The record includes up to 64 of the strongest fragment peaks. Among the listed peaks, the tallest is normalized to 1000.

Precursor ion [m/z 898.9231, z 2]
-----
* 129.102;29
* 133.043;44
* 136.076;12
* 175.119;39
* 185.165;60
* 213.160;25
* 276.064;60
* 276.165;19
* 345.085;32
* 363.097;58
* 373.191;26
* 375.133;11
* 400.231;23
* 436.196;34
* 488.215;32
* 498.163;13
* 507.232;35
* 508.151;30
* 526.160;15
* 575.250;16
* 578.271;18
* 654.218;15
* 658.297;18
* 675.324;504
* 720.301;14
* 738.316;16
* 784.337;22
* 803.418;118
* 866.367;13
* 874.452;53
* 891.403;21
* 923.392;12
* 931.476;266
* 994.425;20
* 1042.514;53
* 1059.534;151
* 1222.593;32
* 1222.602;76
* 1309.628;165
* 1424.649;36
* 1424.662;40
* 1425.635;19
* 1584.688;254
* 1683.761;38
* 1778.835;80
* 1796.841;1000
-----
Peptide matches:
1. LVC[+57.0215]DSYQGAKPAAC[+57.0215]TR, probability 0.99
PTMs: carbamidomethylation on C3 and carbamidomethylation on C14
Calculated monoisotopic mass: 1795.8345 Da
Intensity explained: 92%
Source protein: Gamma-interferon-inducible lysosomal thiol reductase (NEMVEDRAFT_v1g246231, A7SMR3)
Protein positions: 196-211
Precursor neutral mass: 1795.832 Da
Residues the ladder does not order: none
Annotation: 1796.841 prec+, 675.324 y(6)+, 931.476 y(9)+, 1584.688 y(14)+, 1309.628 y(12)+, 1059.534 y(10)+, 803.418 y(7)+, 1222.602 y(11)+, 185.165 a(2)+, 276.064 internal C[+57.0215]D, 363.097 internal C[+57.0215]DS, 874.452 y(8)+, 1042.514 y(10)-NH3+, 133.043 imm C(cam), 1424.662 y(13)+, 175.119 y(1)+, 1683.761 y(15)+, 507.232 y(4)+, 436.196 y(3)+, 488.215 b(4)+, 345.085 internal C[+57.0215]DS-H2O, 373.191 b(3)+, 213.160 b(2)+, 784.337 y(14)-NH3++, 994.425 b(9)+, 276.165 y(2)+, 578.271 y(5)+, 658.297 y(6)-NH3+, 575.250 b(5)+, 738.316 b(6)+, 526.160 internal C[+57.0215]DSY, 720.301 b(6)-H2O+, 866.367 b(7)+, 923.392 b(8)+, 136.076 imm Y, 375.133 internal VC[+57.0215]D

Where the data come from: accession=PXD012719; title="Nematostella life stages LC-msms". The sample analysed here came from Nematostella vectensis. Peptides were generated by digestion with trypsin. Data acquired on Q Exactive. These are deconvoluted peaks, so an ion of higher charge, the precursor included, can appear at its 1+ m/z.